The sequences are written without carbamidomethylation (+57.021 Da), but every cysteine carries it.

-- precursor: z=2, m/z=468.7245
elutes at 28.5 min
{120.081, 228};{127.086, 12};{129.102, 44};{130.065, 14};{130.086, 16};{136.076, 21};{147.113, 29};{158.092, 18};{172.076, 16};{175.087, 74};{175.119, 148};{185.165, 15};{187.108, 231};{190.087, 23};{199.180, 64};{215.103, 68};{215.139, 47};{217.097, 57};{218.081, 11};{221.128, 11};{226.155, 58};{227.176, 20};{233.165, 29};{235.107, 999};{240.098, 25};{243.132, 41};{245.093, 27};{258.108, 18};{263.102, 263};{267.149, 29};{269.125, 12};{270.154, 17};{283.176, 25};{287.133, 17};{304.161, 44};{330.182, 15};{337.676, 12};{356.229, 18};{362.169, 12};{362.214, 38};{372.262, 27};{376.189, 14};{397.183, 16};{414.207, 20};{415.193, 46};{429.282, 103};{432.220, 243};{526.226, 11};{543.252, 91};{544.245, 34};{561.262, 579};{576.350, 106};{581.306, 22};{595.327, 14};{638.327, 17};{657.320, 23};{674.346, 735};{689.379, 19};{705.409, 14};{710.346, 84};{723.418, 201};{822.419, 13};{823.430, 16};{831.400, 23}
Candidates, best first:
#1 DFLEQER (prob. 99%)
Modified residues: none | Elemental formula: C40H61N11O15 | Error: -0.4 ppm | Share of listed intensity explained: 68% | Bond coverage: 5 of 6 | Precursor neutral mass: 935.434 Da | Stretches of unproven order: D1-F2
Assignments:
immonium F	120.08
y1-NH3	158.09
y1	175.12
internal LE-CO	215.14
a2	235.11
internal EQ-H2O	240.10
internal LE	243.13
b2-H2O	245.09
internal EQ	258.11
b2	263.10
y2-NH3	287.13
y2	304.16
y5++	337.68
b3	376.19
y3-H2O	414.21
y3-NH3	415.19
y3	432.22
y4-H2O	543.25
y4	561.26
y5-NH3	657.32
y5	674.35

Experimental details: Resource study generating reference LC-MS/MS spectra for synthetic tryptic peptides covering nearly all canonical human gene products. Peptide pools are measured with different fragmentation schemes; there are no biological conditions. Sample details: run type: standard. Fragmentation method: HCD. Source: synthetic peptides.